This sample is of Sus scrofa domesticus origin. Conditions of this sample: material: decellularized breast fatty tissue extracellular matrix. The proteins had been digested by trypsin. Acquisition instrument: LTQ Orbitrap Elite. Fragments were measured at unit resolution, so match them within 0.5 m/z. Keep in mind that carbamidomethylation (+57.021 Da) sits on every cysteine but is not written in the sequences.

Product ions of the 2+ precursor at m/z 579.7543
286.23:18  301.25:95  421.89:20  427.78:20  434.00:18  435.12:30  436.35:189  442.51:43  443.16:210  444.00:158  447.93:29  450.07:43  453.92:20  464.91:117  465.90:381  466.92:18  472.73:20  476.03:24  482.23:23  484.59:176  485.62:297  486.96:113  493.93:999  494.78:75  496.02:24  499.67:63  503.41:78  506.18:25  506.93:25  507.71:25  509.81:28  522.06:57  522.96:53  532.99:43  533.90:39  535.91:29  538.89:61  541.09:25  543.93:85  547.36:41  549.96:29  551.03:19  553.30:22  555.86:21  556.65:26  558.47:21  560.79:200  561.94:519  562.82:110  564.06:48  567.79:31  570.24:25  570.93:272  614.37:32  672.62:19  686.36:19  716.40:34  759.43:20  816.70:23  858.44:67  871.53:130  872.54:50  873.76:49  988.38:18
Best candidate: GDP(ox)GGSGADGAPGK, probability 85%; else something else, probability 15%
Modifications: oxidation on P3
Theoretical neutral mass: 1157.4949 Da
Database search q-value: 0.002
Taxon: Sus scrofa
Observed mass: 1157.494 Da
Residues whose order the peaks leave open: G1-D2, P3-S6, G7-A11, P12-K14
Fragment annotation:
m/z 301.25: y_3
m/z 493.93: y_12 2+
m/z 486.96: b_6
m/z 858.44: b_11
m/z 543.93: b_7 or y_6
m/z 570.93: parent-H2O 2+